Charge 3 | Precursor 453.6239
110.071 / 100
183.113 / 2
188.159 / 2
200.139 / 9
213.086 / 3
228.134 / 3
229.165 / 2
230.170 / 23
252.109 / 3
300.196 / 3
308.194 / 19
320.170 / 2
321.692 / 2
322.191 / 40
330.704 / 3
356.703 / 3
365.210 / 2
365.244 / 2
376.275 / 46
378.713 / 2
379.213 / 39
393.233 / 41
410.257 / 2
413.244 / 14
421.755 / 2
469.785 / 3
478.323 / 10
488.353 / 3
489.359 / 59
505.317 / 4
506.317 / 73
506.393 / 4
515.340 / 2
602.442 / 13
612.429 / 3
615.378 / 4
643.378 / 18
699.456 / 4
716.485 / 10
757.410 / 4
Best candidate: [TMT6plex]-YIHNILK[TMT6plex]
P(correct): 85%
Runners-up: [TMT6plex]-YIHNLIK[TMT6plex], 15%
Modified residues: a TMT 6/10/11-plex tag on the N-terminus and a TMT 6/10/11-plex tag on K7; Molecular formula: C59[13C]8H109N13[15N]2O14; Calculated monoisotopic mass: 1357.8488 Da; Precursor error: +0.8 ppm; Bonds covered: 6 of 6; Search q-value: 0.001; Precursor neutral mass: 1357.850 Da
Fragment annotation for the leading candidate:
110.071: imm(H)
506.317: b2
489.359: y2
376.275: y1
393.233: b1
322.191: b3(2+)
379.213: b4(2+)
230.170: tag ion
643.378: b3
602.442: y3
478.323: a2
716.485: y4
200.139: internal NI-CO
615.378: a3
699.456: y4-NH3
252.109: internal HN
228.134: internal NI

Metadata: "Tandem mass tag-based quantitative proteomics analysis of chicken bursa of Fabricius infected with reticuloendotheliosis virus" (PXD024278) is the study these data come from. The sample material stems from Gallus gallus. The sample: strain: specific-pathogen-free chicken; material: bursa of Fabricius; fraction: 5. Proteins were proteolysed with trypsin. The instrument in this experiment was Q Exactive Plus; ions were fragmented by HCD.